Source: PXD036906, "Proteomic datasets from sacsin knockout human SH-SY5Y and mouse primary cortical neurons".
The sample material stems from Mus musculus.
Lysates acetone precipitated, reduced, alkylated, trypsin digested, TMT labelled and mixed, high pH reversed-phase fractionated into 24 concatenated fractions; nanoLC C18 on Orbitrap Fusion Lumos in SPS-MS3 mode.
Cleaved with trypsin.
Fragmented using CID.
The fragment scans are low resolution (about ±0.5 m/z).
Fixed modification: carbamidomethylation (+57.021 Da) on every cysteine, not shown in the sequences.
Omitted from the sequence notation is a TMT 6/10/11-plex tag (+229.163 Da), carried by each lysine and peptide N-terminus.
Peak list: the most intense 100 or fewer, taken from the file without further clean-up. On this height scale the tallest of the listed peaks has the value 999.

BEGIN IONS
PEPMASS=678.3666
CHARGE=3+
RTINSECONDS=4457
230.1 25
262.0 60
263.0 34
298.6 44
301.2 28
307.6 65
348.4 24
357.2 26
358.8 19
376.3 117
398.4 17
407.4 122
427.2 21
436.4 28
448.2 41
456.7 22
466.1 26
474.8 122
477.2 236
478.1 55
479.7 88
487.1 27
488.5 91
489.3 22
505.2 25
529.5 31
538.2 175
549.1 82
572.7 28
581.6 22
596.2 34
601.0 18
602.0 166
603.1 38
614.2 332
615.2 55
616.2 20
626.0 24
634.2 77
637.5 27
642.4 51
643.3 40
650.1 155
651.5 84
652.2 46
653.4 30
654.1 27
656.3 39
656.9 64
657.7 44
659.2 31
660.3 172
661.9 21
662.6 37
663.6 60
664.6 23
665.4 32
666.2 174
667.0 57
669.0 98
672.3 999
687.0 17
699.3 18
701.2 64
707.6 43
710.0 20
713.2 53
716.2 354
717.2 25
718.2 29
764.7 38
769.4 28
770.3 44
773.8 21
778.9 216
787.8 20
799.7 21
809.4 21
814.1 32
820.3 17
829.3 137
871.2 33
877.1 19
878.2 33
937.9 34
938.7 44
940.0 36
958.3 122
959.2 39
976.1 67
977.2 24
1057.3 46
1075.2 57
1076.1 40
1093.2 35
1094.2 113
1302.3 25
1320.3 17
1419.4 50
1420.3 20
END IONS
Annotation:
| m/z | ion |
|---|---|
| 376.3 | y1 |
| 477.2 | y2 |
| 614.2 | y3 |
| 713.2 | y4 |
| 479.7 | y7^2+ |
| 659.2 | y10^2+ |
| 773.8 | y12^2+ |
| 809.4 | y13^2+ |
| 487.1 | b2 |
| 488.5 | b6^2+ |
| 1075.2 | b7 |
| 538.2 | b7^2+ |
| 1419.4 | b11 |
| 778.9 | b12^2+ |
| 829.3 | b13^2+ |
| 596.2 | y3-H2O |
| 650.1 | y10-H2O^2+ |
| 651.5 | b10-H2O^2+ |
| 602.0 | b3 or y9-H2O^2+ |
| 716.2 | b4 or y11^2+ |
| 958.3 | y7 or b6-H2O |
| 672.3 | precursor-H2O^3+ |
| 478.1 | y2 iso1 |
| 615.2 | y3 iso1 |
| 1076.1 | b7 iso1 |
| 1420.3 | b11 iso1 |
Best match: WADNPYVSGTVHTK [99%]
Mods: only the fixed ones
Theoretical neutral mass: 2032.0784 Da
Intensity explained: 54%
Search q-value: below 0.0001
Neutral mass: 2032.078 Da